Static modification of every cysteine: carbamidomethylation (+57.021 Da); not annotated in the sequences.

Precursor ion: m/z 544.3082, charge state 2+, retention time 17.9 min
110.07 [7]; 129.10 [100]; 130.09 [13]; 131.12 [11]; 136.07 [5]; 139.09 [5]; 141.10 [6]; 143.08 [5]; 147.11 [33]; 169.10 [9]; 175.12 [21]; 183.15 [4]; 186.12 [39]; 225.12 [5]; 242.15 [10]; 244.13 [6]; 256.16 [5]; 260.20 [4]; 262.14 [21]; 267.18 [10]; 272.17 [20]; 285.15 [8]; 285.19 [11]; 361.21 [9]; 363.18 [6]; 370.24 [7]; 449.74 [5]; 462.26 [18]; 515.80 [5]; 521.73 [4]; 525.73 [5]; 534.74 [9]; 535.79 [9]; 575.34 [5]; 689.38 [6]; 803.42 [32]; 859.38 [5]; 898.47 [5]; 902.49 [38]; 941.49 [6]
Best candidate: GKVNNITVDK, probability 0.99
PTMs: none | Elemental formula: C46H82N14O16 | Calculated mass: 1086.6033 Da | Bond coverage: 9 of 9 | Protein match: C-CAP/cofactor C-like domain-containing protein (AXG93_613s1030, A0A176VNS2) | Protein's organism: Marchantia polymorpha | Residues the ladder does not order: none
Marked peaks:
110.07 [7] (n/a); 129.10 [100] (y1-18); 130.09 [13] (y1-17); 131.12 [11] (n/a); 136.07 [5] (n/a); 139.09 [5] (n/a); 141.10 [6] (n/a); 143.08 [5] (n/a); 147.11 [33] (y1); 169.10 [9] (b2-17); 175.12 [21] (n/a); 183.15 [4] (n/a); 186.12 [39] (b2); 225.12 [5] (n/a); 242.15 [10] (n/a); 244.13 [6] (y2-18); 256.16 [5] (n/a); 260.20 [4] (n/a); 262.14 [21] (y2); 267.18 [10] (b3-18); 272.17 [20] (n/a); 285.15 [8] (n/a); 285.19 [11] (b3); 361.21 [9] (y3); 363.18 [6] (n/a); 370.24 [7] (n/a); 449.74 [5] (n/a); 462.26 [18] (y4); 515.80 [5] (y9^2); 521.73 [4] (n/a); 525.73 [5] (n/a); 534.74 [9] (n/a); 535.79 [9] (precursor-17^2); 575.34 [5] (y5); 689.38 [6] (y6); 803.42 [32] (y7); 859.38 [5] (n/a); 898.47 [5] (n/a); 902.49 [38] (y8); 941.49 [6] (n/a)

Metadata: The sample comes from Marchantia polymorpha. Sample conditions: run type: fraction series; material: thallus with rhizoids; pooled conditions: Tak-1, Tak-2, Mpfer-1, Mpmri-1; extract: strong cation exchange fractionation; fraction: SCX fraction 7. Digest: trypsin. The peptide ions were fragmented by HCD; the mass spectrometer was Q Exactive Plus.